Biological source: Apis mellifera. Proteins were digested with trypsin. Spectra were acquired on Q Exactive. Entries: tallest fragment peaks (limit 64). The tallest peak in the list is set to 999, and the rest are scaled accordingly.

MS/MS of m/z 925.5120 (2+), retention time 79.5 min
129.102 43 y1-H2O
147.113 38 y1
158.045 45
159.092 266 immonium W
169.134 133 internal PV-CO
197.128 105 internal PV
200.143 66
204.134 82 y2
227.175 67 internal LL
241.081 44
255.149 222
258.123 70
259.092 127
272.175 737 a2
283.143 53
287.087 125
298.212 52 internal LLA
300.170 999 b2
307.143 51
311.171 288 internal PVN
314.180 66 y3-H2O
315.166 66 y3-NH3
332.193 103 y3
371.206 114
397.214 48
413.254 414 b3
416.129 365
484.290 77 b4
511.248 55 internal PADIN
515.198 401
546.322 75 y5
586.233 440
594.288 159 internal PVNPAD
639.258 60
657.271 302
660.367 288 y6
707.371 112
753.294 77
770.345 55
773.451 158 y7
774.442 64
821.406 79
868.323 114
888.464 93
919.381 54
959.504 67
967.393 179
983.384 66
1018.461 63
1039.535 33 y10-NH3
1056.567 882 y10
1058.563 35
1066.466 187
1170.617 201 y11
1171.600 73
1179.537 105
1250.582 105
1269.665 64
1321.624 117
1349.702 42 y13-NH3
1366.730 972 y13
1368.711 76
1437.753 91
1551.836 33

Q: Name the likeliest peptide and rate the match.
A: WLLAPVNPADINTIQGK
Assignment confidence: very high

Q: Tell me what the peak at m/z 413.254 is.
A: The peak at m/z 413.254 is assigned to b3, which represents the first 3 residues (WLL), charge 1+.

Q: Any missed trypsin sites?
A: No site was missed.

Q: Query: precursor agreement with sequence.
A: Expected m/z 925.5122; deviation -0.2 ppm.